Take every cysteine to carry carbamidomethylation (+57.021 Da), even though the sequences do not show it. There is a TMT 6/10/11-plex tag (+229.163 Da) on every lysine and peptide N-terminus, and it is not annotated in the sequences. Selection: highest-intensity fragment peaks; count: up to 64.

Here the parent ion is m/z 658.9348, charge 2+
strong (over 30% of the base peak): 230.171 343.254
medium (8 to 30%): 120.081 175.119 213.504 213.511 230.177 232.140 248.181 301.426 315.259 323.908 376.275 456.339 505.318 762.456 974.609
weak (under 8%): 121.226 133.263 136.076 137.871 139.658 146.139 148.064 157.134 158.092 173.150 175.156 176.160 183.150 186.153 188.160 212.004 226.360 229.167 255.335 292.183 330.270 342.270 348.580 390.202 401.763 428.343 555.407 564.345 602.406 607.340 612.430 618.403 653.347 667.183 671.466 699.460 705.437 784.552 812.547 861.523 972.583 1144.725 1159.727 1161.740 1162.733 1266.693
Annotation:
376.275,y1
505.318,y2
618.403,y3
705.437,y4
762.456,y5
861.523,y6
974.609,y7
343.254,b1
456.339,b2
555.407,b3
612.430,b4
699.460,b5
812.547,b6
315.259,a1
428.343,a2
671.466,a5
784.552,a6
230.171,intact tag
Candidate: ILVGSLEK (99%)
Calculated monoisotopic mass: 1315.8481 Da
Backbone bonds with an ion: 7 of 7
Neutral mass: 1315.855 Da
Stretches of unproven order: none

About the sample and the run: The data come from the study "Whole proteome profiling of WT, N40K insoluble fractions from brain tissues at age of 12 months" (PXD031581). The biological source of the sample is Mus musculus. Recorded for this sample: run type: fraction series; material: hippocampus; time: 12 months of age; extract: RIPA-insoluble fraction (8 M urea, 2% SDS); tmt mix: wild type and N40K transgenic; fraction: 32. Digestion was done with trypsin. Instrument = Q Exactive HF; fragmentation = HCD.